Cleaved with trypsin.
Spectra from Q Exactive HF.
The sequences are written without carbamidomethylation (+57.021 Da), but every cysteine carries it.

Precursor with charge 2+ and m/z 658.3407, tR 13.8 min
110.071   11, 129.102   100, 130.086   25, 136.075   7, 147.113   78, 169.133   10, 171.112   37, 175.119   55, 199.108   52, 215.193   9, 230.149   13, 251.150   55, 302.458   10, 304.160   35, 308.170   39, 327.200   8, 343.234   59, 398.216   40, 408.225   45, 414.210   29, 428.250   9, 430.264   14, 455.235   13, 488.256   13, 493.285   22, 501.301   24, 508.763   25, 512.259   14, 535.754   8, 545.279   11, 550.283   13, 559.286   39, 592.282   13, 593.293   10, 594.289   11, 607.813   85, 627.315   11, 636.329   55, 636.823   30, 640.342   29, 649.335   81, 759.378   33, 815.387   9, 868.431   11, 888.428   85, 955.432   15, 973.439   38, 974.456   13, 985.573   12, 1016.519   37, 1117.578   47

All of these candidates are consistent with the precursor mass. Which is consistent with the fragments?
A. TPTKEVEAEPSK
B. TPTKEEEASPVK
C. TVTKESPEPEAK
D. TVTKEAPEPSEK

TPTKEEEASPVK, candidate B.

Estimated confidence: confident
Assigned peaks: y1 147.11 | y3 343.23 | y4 430.26 | y5 501.30 | y7 759.38 | y8 888.43 | y9 1016.52 | y9²⁺ 508.76 | y10 1117.58 | y10²⁺ 559.29 | y11²⁺ 607.81 | b2 199.11 | b4 428.25 | b7 815.39 | b9 973.44 | b10²⁺ 535.75 | y1-H2O 129.10 | y1-NH3 130.09 | y10-H2O²⁺ 550.28 | b9-H2O 955.43 | a2 171.11 | p-H2O²⁺ 649.34 | TK internal 230.15 | PTK internal 327.20